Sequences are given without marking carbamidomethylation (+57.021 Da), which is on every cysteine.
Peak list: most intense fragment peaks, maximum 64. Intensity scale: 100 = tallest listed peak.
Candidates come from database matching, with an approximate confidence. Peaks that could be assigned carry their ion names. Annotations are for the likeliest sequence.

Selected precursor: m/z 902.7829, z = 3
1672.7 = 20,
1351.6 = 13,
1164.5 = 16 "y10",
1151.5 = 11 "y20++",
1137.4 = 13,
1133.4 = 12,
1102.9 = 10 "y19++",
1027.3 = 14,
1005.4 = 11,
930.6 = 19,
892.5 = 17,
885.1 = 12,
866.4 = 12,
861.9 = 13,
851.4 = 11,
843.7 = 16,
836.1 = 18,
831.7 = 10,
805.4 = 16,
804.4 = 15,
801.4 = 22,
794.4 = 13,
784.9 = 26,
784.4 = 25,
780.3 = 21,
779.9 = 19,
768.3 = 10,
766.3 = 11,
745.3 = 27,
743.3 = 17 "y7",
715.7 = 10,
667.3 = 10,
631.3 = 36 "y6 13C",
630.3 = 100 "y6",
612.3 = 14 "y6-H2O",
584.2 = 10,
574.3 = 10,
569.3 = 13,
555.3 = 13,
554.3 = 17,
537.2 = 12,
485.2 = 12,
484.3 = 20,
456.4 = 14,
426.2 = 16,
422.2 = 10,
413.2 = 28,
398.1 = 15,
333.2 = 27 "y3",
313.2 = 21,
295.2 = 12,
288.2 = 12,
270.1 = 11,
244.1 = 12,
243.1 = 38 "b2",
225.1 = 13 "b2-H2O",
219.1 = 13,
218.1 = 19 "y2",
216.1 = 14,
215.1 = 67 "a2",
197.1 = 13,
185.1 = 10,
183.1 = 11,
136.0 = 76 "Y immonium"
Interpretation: ELYPSQIQIHFADYEEIPTVDAK (90%)
Modified residues: none
Formula: C124H184N28O40
Calculated monoisotopic mass: 2705.3225 Da
Matched intensity: 37%
From protein: PilT protein-like (Tery_1195, Q116M2)
Precursor neutral mass: 2705.327 Da

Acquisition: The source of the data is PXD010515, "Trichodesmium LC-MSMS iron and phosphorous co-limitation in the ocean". The sample was sourced from Trichodesmium erythraeum IMS101. The sample: strain: IMS101. enzyme=trypsin. Spectrometer: Orbitrap Fusion. The fragment scans are low resolution (about ±0.5 m/z).